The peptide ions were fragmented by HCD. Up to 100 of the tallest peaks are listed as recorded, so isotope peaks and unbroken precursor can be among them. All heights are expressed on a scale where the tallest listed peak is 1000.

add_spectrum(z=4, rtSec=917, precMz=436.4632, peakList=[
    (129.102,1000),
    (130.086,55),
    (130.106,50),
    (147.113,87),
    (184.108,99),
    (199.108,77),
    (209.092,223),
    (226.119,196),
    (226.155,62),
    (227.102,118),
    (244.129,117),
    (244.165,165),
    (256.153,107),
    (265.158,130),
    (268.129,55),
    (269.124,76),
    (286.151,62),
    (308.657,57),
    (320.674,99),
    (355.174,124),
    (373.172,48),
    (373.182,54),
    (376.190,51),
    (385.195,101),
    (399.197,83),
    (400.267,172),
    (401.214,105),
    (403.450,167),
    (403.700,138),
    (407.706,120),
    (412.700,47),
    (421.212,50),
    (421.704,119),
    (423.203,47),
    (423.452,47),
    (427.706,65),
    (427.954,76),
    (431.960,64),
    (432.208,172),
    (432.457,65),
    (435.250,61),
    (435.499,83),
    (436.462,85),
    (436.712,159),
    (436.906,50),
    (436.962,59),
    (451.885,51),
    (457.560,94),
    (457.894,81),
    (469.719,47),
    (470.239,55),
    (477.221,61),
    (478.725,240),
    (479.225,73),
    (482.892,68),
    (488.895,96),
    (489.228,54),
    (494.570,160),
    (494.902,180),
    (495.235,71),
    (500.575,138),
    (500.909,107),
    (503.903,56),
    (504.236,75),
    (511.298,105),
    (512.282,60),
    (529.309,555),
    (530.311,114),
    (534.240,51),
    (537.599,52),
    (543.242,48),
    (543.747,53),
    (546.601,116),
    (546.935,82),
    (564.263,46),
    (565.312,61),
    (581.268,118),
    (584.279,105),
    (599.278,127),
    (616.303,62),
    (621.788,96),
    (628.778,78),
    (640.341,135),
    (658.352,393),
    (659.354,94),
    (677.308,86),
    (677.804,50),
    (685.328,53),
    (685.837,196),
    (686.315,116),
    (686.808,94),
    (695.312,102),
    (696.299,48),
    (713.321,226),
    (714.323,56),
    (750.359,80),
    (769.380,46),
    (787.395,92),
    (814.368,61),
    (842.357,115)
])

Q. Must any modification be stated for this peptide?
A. No, none.

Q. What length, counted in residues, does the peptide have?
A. It contains 14 residues.

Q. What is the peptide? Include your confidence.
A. DKESRPENEEERPK
Confidence in the match: 0.99

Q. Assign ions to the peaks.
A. 147.113 (y1), 244.165 (y2), 400.267 (y3), 529.309 (y4), 265.158 (y4++), 658.352 (y5), 787.395 (y6), 685.837 (y11++), 457.560 (y11+++), 750.359 (y12++), 500.575 (y12+++), 407.706 (y13++++), 244.129 (b2), 373.172 (b3), 616.303 (b5), 308.657 (b5++), 421.704 (b7++), 478.725 (b8++), 543.242 (b9++), 129.102 (y1-H2O), 130.086 (y1-NH3), 226.155 (y2-H2O), 511.298 (y4-H2O), 512.282 (y4-NH3), 256.153 (y4-H2O++), 640.341 (y5-H2O), 320.674 (y5-H2O++), 769.380 (y6-H2O), 385.195 (y6-H2O++), 226.119 (b2-H2O), 227.102 (b2-NH3), 599.278 (b5-NH3), 412.700 (b7-H2O++), 469.719 (b8-H2O++), 534.240 (b9-H2O++), 431.960 (precursor-H2O++++), 432.208 (precursor-NH3++++), 436.462 (precursor++++), 286.151 (int ER), 355.174 (int ESR-H2O), 373.182 (int ESR), 470.239 (int ESRP), 130.106 (y1-H2O isotope), 432.457 (precursor-NH3++++ isotope), 436.712 (precursor++++ isotope), 436.962 (precursor++++ 2nd isotope), 457.894 (y11+++ isotope), 479.225 (b8++ isotope), 500.909 (y12+++ isotope), 530.311 (y4 isotope), 543.747 (b9++ isotope), 659.354 (y5 isotope)